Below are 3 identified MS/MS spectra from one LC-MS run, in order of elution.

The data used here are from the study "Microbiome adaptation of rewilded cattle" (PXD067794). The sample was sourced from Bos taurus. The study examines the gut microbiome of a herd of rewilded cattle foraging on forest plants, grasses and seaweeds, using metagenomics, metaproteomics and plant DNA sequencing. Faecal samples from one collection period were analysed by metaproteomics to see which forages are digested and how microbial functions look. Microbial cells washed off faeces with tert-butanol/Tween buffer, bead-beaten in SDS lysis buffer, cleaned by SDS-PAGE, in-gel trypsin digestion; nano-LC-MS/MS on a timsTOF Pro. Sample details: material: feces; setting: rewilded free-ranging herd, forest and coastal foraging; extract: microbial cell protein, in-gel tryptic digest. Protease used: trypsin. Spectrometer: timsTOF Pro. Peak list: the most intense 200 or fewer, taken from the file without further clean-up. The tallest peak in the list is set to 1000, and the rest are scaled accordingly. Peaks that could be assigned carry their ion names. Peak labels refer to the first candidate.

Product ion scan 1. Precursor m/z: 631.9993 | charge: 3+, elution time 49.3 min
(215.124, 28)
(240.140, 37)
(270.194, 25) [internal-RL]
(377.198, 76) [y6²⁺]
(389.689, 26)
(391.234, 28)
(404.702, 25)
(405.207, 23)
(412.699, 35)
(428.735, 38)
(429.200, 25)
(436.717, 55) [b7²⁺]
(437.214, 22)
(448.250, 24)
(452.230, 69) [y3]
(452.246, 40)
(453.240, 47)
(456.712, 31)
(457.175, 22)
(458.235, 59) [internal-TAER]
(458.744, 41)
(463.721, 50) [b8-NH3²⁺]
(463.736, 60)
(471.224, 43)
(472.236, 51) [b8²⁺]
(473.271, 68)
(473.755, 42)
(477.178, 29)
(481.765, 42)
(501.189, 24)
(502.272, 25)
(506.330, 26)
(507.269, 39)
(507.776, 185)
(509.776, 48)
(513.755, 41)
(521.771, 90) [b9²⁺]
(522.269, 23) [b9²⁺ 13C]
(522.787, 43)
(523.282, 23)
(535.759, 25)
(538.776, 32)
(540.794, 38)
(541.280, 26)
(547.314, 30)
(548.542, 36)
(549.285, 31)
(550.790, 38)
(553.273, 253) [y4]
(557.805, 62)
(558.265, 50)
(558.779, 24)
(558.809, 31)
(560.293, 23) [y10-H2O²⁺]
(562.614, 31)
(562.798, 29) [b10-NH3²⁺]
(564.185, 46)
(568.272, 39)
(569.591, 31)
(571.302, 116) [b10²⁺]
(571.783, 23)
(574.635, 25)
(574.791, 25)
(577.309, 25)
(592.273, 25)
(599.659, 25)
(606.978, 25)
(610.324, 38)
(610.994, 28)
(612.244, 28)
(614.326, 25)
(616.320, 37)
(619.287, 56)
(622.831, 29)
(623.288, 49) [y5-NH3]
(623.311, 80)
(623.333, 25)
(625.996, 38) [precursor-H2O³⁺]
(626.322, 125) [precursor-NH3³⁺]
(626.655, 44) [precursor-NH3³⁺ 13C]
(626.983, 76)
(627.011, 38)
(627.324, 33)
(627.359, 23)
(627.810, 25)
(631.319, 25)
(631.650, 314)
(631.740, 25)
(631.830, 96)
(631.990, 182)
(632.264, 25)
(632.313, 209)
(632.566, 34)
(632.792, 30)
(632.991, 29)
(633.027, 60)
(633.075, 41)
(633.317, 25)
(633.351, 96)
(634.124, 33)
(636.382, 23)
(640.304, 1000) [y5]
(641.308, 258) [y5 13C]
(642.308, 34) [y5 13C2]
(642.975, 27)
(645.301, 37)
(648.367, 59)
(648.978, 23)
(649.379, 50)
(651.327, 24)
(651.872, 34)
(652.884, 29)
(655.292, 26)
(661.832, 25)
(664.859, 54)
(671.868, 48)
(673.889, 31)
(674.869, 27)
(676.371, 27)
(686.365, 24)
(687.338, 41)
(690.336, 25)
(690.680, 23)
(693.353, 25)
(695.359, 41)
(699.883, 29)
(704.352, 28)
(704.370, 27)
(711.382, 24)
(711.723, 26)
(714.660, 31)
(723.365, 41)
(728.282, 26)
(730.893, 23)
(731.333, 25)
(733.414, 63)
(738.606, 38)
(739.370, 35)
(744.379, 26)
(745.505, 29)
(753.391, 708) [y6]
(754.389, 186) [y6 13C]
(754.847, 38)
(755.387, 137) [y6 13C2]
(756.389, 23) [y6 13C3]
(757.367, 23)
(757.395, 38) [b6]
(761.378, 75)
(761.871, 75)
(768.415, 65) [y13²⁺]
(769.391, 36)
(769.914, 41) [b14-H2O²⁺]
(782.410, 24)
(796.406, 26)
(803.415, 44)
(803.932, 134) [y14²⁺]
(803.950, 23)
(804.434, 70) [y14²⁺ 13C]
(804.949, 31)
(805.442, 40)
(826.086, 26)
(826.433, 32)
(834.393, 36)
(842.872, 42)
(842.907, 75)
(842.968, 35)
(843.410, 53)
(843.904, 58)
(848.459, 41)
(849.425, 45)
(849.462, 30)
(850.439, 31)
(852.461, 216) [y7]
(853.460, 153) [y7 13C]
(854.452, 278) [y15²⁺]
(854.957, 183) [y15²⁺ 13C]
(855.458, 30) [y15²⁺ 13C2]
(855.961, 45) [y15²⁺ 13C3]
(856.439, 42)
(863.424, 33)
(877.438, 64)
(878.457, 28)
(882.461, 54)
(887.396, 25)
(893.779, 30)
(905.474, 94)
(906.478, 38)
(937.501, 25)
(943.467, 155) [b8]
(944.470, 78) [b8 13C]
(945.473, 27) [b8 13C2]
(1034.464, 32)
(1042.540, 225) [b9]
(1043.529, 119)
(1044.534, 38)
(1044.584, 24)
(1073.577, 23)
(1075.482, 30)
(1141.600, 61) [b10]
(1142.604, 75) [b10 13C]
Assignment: WTAERLDAVVISTNYR
Reliability: 99%
Modifications: none; Precursor error: +0.8 ppm; Explained intensity: 45%; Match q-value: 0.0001; Neutral mass: 1892.976 Da
Likely also present: LKETGFSNLGAEGSIFPK (3+, m/z 632.33): y3 = 391.23; y6 = 648.37; b6 = 676.37; b8 = 877.44; y9 = 905.47

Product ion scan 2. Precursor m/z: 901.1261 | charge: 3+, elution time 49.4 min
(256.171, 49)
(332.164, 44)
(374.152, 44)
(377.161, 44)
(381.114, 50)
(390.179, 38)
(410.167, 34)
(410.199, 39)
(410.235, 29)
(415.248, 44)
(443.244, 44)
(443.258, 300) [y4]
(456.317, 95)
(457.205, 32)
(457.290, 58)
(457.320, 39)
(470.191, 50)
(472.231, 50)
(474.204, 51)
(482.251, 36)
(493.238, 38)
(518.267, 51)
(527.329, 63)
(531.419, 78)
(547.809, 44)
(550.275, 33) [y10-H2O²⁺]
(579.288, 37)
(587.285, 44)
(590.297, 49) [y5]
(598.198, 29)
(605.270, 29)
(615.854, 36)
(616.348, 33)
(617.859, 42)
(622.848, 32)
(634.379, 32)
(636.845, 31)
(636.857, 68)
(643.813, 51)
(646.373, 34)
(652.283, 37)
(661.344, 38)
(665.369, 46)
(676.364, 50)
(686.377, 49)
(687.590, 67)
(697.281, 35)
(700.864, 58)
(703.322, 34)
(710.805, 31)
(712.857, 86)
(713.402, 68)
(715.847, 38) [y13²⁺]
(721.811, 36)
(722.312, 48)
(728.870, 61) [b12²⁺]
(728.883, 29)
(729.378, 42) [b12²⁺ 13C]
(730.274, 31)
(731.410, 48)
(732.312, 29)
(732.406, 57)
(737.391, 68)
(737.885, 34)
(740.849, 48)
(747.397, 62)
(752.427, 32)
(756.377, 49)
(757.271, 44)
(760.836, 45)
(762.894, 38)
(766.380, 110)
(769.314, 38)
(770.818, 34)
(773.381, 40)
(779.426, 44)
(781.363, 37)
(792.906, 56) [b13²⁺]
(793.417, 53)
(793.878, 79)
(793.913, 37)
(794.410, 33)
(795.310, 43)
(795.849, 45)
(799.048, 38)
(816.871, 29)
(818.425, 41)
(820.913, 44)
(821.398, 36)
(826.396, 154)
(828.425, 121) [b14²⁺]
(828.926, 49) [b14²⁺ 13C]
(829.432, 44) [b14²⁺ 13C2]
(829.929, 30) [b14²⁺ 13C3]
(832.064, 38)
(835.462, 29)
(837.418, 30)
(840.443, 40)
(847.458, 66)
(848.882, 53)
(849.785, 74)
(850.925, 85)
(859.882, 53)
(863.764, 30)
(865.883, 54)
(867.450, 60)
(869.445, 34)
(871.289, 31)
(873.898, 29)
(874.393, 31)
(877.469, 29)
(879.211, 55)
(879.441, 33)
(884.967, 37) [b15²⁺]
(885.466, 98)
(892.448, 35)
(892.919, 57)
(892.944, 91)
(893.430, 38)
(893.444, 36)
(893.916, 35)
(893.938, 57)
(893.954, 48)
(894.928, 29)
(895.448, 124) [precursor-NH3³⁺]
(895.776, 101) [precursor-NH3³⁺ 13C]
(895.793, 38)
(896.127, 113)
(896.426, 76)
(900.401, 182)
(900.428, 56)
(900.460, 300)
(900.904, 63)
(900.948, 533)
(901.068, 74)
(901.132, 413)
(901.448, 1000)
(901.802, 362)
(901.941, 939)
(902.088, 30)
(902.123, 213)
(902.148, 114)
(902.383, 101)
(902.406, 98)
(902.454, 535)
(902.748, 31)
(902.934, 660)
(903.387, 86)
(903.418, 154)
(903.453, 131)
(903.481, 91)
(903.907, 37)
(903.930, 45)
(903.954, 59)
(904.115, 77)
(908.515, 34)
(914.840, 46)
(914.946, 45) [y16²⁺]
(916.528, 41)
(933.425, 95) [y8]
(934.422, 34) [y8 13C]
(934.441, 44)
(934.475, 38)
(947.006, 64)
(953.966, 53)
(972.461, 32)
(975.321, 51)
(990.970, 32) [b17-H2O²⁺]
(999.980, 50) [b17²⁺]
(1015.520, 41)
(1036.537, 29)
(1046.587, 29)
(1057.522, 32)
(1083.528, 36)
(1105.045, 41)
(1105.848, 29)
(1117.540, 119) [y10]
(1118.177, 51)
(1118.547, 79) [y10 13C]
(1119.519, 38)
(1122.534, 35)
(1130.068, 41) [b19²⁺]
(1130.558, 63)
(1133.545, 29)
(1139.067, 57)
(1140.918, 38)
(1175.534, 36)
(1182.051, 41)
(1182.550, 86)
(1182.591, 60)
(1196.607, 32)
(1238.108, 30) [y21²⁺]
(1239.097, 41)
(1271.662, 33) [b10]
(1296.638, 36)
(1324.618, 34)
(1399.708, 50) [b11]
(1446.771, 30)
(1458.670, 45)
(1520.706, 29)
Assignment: LLIEM(ox)EQRLEQGQAIDDLM(ox)PAQK
Reliability: 90%
Modifications: oxidation on M5 and oxidation on M19; Precursor error: +3.8 ppm; Explained intensity: 11%; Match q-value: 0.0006; Neutral mass: 2700.356 Da

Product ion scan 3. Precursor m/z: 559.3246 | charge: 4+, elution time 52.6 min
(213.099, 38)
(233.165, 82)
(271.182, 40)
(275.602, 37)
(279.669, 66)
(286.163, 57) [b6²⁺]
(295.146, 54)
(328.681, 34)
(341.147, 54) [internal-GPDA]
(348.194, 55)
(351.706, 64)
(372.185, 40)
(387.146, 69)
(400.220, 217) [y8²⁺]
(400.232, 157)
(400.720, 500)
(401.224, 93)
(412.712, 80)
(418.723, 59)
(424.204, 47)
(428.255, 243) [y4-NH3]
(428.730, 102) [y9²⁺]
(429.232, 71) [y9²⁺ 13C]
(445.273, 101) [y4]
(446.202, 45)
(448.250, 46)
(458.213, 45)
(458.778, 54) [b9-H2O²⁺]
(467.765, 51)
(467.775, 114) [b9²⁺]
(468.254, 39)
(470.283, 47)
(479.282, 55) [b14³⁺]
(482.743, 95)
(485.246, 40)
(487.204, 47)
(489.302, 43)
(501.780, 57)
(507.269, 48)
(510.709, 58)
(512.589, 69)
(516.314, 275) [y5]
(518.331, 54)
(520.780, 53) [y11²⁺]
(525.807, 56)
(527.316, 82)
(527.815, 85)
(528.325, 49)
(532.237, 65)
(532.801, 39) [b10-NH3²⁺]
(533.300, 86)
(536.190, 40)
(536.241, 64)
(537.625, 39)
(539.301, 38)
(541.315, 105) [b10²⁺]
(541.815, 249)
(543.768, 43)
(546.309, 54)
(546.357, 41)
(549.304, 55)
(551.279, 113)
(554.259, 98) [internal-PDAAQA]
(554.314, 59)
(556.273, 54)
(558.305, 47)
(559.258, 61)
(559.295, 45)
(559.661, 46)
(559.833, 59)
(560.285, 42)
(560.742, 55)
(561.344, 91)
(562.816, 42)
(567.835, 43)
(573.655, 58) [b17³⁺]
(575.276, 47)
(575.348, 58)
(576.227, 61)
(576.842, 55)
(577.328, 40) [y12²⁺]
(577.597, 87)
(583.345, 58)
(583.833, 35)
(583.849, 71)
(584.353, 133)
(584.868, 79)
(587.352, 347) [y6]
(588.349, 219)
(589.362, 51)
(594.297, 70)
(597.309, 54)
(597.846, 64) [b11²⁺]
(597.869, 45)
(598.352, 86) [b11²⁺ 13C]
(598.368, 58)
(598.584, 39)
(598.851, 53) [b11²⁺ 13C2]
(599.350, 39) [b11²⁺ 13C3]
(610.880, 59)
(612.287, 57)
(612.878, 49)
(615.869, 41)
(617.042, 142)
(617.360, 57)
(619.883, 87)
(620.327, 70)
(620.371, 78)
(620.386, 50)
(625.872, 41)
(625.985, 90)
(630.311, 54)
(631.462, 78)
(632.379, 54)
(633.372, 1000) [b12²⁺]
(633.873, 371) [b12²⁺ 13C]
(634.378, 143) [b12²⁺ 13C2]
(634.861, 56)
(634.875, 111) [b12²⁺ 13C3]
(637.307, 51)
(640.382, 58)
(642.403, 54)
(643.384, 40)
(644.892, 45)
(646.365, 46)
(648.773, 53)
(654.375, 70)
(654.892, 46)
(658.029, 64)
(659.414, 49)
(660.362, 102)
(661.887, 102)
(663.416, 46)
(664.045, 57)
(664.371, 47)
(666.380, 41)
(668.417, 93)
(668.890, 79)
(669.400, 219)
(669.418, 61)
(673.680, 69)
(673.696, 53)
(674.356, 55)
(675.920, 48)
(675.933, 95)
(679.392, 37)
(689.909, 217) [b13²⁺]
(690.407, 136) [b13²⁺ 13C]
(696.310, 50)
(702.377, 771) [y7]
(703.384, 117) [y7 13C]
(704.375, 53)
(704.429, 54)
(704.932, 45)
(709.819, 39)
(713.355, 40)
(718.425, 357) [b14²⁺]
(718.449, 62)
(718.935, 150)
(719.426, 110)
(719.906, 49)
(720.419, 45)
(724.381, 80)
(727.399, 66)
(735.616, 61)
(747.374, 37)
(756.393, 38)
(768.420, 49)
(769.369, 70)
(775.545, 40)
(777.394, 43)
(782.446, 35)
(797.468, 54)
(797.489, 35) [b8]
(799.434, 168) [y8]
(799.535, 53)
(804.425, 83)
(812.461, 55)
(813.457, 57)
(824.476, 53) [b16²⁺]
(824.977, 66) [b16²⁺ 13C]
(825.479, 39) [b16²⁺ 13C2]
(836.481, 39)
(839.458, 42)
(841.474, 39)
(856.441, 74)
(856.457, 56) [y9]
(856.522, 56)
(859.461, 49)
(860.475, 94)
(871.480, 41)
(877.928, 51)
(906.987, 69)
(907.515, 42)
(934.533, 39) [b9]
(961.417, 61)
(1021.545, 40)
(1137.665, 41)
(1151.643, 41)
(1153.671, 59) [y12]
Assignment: VKQSGAIIHFIALGPDAAQAVK
Reliability: 99%
Modifications: none; Precursor error: +4.9 ppm; Explained intensity: 37%; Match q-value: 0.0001; Neutral mass: 2233.269 Da